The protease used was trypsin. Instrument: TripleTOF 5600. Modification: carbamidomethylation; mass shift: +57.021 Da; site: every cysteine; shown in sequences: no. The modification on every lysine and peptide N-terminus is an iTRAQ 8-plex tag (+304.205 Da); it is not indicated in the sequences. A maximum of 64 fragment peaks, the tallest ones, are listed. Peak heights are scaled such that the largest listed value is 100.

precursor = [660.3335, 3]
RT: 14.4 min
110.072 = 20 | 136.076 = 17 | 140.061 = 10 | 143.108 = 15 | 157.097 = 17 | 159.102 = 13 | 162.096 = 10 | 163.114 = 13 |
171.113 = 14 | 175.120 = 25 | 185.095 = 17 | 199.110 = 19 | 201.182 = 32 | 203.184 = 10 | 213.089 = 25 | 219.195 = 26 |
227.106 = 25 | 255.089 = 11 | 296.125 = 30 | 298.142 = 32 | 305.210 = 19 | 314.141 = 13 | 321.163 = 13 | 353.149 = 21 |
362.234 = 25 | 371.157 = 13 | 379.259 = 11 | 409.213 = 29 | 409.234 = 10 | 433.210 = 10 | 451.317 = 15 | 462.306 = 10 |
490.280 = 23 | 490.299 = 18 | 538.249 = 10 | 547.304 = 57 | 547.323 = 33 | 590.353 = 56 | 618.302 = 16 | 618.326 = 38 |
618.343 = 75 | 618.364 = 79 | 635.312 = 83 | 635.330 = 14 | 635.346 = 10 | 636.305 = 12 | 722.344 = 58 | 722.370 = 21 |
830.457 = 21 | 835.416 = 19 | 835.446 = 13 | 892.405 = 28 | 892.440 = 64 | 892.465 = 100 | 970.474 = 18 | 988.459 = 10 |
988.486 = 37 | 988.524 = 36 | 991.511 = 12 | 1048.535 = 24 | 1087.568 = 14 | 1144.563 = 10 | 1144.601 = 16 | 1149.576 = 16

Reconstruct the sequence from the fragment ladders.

The precursor sits at m/z 660.3335 with charge 3+, so the neutral mass is 1977.979 Da.

y ions in order from the C-terminus, measured from water plus a proton (19.018):
y1 175.120: +156.102 = R
y3 409.213: +234.093 = a gap that could be A + Y, or F + S, or H + P
y4 538.249: +129.036 = E
y5 635.312: +97.063 = P
y6 722.344: +87.032 = S
y7 835.416: +113.072 = L/I
y8 892.440: +57.024 = G
y9 991.511: +99.071 = V
y10 1048.535: +57.024 = G
y11 1149.576: +101.041 = T
Spacing between the final y ion and MH+: 829.41 = a stretch of undetermined residues

Starting from a proton (1.007), the b series reads from the N-terminus:
b1 362.234: +361.227 = G with the terminal +304.21
b2 490.299: +128.065 = Q
b3 547.323: +57.024 = G
b4 618.343: +71.020 = A
b 988.486: +370.143 = a stretch of undetermined residues
b 1087.568: +99.082 = V
b 1144.601: +57.033 = G

Joining the ladders at b 618.343 and y 1149.576: 212.07 = a gap that could be D + P

So far the sequence reads GQGA[212.07 Da]TGVGLSPE[234.093 Da]R, with masses in place of the unread parts. L is written for L/I.

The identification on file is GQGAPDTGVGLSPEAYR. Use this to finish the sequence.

Gap 212.07 -> PD (212.080)
Gap 234.093 -> AY (234.100)
The peptide's calculated mass is 1978.006 Da.

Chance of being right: 99%
Explained peaks: y1 175.120, y3 409.213, y4 538.249, y5 635.312, y6 722.344, y7 835.416, y8 892.440, y9 991.511, y10 1048.535, y11 1149.576, b1 362.234, b2 490.299, b3 547.323, b4 618.343, b8 988.486, b9 1087.568, b10 1144.601, b8-18 970.474, a2 462.306, a4 590.353, internal PDTG 371.157, immonium Y 136.076, tag ion 305.210